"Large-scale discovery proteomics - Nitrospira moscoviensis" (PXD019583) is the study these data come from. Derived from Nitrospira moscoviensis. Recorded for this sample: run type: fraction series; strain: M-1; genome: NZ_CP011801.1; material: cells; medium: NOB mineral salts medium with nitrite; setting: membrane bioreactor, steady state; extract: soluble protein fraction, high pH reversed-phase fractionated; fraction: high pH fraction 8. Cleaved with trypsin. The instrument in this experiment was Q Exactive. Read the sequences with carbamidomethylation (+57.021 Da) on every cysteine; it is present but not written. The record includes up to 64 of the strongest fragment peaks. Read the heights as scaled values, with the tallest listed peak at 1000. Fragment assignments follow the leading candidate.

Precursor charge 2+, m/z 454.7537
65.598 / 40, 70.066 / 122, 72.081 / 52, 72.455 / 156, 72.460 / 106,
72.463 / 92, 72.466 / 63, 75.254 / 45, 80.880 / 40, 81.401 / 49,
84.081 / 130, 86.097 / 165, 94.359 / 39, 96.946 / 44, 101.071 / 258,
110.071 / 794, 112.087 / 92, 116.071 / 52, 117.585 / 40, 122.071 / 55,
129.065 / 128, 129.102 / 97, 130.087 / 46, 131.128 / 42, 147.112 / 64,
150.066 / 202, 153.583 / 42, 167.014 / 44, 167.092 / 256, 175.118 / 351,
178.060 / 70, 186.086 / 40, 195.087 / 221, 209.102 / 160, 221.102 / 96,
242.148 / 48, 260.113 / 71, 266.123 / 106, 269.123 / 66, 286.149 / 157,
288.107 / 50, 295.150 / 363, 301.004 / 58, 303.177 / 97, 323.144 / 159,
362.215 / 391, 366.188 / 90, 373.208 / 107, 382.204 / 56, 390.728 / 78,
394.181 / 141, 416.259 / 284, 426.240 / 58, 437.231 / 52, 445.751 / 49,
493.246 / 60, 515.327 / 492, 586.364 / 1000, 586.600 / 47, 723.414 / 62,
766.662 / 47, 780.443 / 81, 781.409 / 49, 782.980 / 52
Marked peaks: y1 (175.118); y2 (303.177); y3 (416.259); y4 (515.327); y5 (586.364); y6 (723.414); y6++ (362.215); y7 (780.443); y7++ (390.728); y8++ (426.240); b2 (129.065); b3 (186.086); b4 (323.144); b5 (394.181); b6 (493.246); y2-NH3 (286.149); a2 (101.071); a4 (295.150); a5 (366.188); prec-H2O++ (445.751); int(GH-CO) (167.092); int(GH) (195.087); int(HA) (209.102); int(IQ) (242.148); int(AGH) (266.123); imm. V (72.081); imm. L/I (86.097); imm. H (110.071); imm. R-NH3 (112.087)
Candidate: GAGHAVIQR
Est. probability: 0.99
Alternatives: none in contention
PTMs: none
Formula: C38H65N15O11
Theoretical neutral mass: 907.4988 Da
Mass error: -6.5 ppm
Share of listed intensity explained: 72%
Protein's organism: Nitrospira moscoviensis
Order not fixed by the main ion series: none